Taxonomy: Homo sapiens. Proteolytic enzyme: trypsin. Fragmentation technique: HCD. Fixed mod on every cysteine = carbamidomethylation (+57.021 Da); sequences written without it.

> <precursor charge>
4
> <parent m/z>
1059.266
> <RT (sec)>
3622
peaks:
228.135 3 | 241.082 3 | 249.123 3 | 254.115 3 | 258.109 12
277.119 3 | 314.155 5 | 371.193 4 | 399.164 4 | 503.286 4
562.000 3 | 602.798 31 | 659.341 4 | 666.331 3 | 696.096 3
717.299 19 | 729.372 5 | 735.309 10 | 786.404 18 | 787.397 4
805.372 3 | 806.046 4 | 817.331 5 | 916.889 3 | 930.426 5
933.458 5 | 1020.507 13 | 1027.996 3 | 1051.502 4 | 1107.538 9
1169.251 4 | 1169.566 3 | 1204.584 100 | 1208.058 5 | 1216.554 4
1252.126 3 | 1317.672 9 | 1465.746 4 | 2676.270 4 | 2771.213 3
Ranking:
1. EFGTNWPVYM(+15.99)TKPDGTYIVMTVQELLPSSFGPEDLQK, probability 45%
2. EFGTNWPVYMTKPDGTYIVM(+15.99)TVQELLPSSFGPEDLQK, probability 40%
The peaks do not settle the modification site.
Taxon: Homo sapiens
Neutral mass: 4233.035 Da
Peak labels for the leading candidate: int(VQ) (228.135) | a2 (249.123) | int(QE) (258.109) | b2 (277.119) | int(QEL) (371.193) | y4 (503.286) | y11++ (602.798) | y12++ (659.341) | b6-H2O (717.299) | y6 (729.372) | b6 (735.309) | y7 (786.404) | y8 (933.458) | y9 (1020.507) | y10 (1107.538) | y11 (1204.584) | y12 (1317.672)